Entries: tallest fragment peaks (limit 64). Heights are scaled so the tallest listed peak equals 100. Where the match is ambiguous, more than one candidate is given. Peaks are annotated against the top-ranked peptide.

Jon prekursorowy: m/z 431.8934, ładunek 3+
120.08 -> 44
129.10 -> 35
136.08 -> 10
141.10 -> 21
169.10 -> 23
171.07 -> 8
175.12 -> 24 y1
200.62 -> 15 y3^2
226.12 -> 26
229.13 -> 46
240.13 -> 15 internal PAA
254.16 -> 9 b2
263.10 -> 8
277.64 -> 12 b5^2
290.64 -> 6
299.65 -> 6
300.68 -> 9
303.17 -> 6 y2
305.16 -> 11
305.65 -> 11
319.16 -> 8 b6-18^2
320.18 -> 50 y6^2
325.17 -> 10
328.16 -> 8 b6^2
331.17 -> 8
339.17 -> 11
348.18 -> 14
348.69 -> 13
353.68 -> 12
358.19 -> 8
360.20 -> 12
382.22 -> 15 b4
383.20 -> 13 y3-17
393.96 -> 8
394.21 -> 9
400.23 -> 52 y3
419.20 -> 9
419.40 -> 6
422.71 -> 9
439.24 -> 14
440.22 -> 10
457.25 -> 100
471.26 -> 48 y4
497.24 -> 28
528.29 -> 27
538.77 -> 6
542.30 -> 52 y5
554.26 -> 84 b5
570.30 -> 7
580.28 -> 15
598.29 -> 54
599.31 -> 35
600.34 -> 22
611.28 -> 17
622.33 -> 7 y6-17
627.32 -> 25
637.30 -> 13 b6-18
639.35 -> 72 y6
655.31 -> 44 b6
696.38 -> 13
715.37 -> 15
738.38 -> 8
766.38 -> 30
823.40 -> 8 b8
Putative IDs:
1) RPGAD[+57.0215]TPAAPQR (tentative)
2) [+57.0215]-RPGADTPAAPQR (speculative)
Positional isomers that this scan does not fully resolve.
Observed mass: 1292.658 Da

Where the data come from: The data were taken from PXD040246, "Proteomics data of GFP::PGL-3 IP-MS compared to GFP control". The material is from Caenorhabditis elegans. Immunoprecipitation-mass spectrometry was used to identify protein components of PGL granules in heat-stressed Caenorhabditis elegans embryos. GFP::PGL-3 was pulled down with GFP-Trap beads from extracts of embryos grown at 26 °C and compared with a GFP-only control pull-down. Recorded for this sample: material: embryos; treatment: heat stress (26 °C); extract: GFP-Trap immunoprecipitation. The digestion used trypsin. Fragmentation by HCD; spectra measured on Orbitrap Exploris 480.